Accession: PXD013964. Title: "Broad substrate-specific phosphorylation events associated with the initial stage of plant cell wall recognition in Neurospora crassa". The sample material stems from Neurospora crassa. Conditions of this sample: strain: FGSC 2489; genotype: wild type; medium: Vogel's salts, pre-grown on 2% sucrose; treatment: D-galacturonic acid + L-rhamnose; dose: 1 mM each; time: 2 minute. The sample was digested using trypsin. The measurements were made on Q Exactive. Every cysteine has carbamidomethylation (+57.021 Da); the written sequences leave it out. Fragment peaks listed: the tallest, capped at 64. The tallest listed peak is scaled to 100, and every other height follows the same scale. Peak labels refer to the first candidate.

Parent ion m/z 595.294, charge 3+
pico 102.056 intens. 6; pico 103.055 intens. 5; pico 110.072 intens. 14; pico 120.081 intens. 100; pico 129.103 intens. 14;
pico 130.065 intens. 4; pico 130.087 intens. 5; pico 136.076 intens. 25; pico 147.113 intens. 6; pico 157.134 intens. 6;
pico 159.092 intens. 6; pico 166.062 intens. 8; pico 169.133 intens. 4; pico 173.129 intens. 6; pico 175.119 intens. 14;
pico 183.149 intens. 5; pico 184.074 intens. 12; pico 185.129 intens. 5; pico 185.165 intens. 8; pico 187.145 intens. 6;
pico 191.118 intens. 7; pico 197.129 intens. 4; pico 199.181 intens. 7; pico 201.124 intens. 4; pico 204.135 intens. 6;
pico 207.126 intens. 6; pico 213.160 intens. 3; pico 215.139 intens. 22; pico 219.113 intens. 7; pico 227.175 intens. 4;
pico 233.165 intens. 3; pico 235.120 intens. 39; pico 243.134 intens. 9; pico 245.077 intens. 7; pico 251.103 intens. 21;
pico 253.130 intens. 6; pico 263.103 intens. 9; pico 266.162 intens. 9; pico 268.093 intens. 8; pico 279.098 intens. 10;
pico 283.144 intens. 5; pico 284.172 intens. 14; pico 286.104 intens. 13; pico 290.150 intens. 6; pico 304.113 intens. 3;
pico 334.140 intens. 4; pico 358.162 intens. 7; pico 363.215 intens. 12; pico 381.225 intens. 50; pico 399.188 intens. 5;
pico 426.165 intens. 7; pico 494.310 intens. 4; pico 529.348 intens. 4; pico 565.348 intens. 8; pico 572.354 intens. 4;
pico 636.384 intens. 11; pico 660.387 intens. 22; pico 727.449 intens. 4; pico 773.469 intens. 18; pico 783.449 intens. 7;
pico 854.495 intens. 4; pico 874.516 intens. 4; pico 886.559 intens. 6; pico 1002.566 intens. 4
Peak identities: 147.113 [y1 +K], 284.172 [y2 +H], 381.225 [y3 +P], 191.118 [y3^2], 494.310 [y4 +L], 565.348 [y5 +A], 636.384 [y6 +A], 783.449 [y7 +F], 854.495 [y8 +A], 243.134 [b2 +IE], 358.162 [b3 +D], 129.103 [y1-18], 130.087 [y1-17], 266.162 [y2-18], 363.215 [y3-18], 215.139 [a2], 157.134 [int AL-28], 185.129 [int AL], 207.126 [int PH-28], 219.113 [int FA], 235.120 [int PH], 245.077 [int ED], 251.103 [int DY-28], 263.103 [int FD], 279.098 [int DY], 290.150 [int AFA], 334.140 [int DFA], 426.165 [int DYF], 102.056 [E immonium], 110.072 [H immonium], 120.081 [F immonium], 136.076 [Y immonium]
Leading candidate: IEDYFDFAFAALPHK - firm, 99%
Calculated monoisotopic mass: 1782.8617 Da
Explained intensity: 68%
Bonds covered: 10 of 14
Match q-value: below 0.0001
From protein: Protein sey1 (sey1, Q9P5X6)
Organism: Neurospora crassa